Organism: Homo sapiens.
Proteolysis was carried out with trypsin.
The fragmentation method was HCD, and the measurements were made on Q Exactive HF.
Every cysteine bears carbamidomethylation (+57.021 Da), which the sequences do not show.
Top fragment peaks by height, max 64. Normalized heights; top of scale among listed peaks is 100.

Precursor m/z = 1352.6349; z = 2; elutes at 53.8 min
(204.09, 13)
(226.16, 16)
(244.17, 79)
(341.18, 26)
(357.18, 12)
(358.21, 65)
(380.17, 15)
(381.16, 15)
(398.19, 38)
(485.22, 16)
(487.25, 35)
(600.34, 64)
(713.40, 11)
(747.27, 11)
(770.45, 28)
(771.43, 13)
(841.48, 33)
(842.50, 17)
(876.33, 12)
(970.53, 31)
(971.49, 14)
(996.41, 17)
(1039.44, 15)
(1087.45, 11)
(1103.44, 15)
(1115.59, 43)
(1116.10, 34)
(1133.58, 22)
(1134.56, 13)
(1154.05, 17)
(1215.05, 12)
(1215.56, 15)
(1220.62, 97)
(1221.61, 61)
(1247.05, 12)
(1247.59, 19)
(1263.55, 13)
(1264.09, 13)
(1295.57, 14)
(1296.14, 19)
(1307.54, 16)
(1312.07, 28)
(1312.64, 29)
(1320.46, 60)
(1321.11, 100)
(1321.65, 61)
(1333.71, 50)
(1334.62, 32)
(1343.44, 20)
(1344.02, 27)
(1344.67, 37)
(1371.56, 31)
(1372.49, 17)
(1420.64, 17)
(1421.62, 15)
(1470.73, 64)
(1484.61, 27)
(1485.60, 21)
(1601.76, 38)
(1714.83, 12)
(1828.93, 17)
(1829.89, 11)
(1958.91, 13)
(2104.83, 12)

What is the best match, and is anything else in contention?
{"NPWSM(ox)DENLMHISYEAGILENPK": "98%"}

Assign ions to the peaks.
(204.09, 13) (?)
(226.16, 16) (y2-18)
(244.17, 79) (y2)
(341.18, 26) (y3-17)
(357.18, 12) (ENL internal)
(358.21, 65) (y3)
(380.17, 15) (b3-18)
(381.16, 15) (b3-17)
(398.19, 38) (b3)
(485.22, 16) (b4)
(487.25, 35) (y4)
(600.34, 64) (y5)
(713.40, 11) (?)
(747.27, 11) (b6)
(770.45, 28) (y7)
(771.43, 13) (?)
(841.48, 33) (y8)
(842.50, 17) (?)
(876.33, 12) (b7)
(970.53, 31) (y9)
(971.49, 14) (?)
(996.41, 17) (b17^2)
(1039.44, 15) (?)
(1087.45, 11) (?)
(1103.44, 15) (b9)
(1115.59, 43) (y10-18)
(1116.10, 34) (?)
(1133.58, 22) (y10)
(1134.56, 13) (?)
(1154.05, 17) (y20^2)
(1215.05, 12) (?)
(1215.56, 15) (?)
(1220.62, 97) (y11)
(1221.61, 61) (?)
(1247.05, 12) (?)
(1247.59, 19) (?)
(1263.55, 13) (?)
(1264.09, 13) (?)
(1295.57, 14) (?)
(1296.14, 19) (?)
(1307.54, 16) (?)
(1312.07, 28) (?)
(1312.64, 29) (?)
(1320.46, 60) (?)
(1321.11, 100) (?)
(1321.65, 61) (?)
(1333.71, 50) (y12)
(1334.62, 32) (?)
(1343.44, 20) (?)
(1344.02, 27) (?)
(1344.67, 37) (?)
(1371.56, 31) (b11)
(1372.49, 17) (?)
(1420.64, 17) (b12-64)
(1421.62, 15) (?)
(1470.73, 64) (?)
(1484.61, 27) (b12)
(1485.60, 21) (?)
(1601.76, 38) (?)
(1714.83, 12) (?)
(1828.93, 17) (y16)
(1829.89, 11) (?)
(1958.91, 13) (?)
(2104.83, 12) (?)

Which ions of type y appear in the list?
y2, y3, y4, y5, y7, y8, y9, y10, y11, y12, y16 and y20.